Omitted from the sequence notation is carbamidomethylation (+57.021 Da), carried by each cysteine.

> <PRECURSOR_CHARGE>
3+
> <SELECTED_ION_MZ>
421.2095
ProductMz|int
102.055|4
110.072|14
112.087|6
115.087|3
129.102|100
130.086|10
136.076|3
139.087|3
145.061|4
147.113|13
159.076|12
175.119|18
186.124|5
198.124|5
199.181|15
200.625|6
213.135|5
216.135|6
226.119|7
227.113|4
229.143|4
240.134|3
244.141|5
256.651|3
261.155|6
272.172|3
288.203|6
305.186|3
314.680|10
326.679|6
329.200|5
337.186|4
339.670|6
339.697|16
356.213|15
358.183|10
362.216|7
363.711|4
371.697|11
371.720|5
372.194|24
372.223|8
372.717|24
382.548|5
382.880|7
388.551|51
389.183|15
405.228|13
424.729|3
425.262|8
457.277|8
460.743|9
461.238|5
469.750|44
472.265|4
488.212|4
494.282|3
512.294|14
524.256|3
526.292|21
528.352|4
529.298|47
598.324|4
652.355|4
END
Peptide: SRNPS(+79.97)KSHLR
Certainty: 99%
Other possibilities: n/a
Share of listed intensity explained: 22% | Protein's organism: Homo sapiens
Fragment annotation:
m/z 110.072: H immonium
m/z 112.087: R-NH3 immonium
m/z 175.119: y1
m/z 213.135: y3(2+)
m/z 227.113: b2-NH3
m/z 244.141: b2
m/z 256.651: y4(2+)
m/z 288.203: y2
m/z 326.679: b6-H3PO4(2+)
m/z 358.183: b3
m/z 388.551: prec-H3PO4(3+)
m/z 425.262: y3
m/z 494.282: y4-H2O
m/z 512.294: y4
m/z 524.256: b5-H3PO4
m/z 652.355: b6-H3PO4

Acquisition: The sample derives from Homo sapiens. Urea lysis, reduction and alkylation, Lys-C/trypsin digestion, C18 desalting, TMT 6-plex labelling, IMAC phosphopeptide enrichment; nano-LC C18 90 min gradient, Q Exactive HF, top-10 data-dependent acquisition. Experimental condition: material: cultured cells (cell line). Instrument: Q Exactive HF.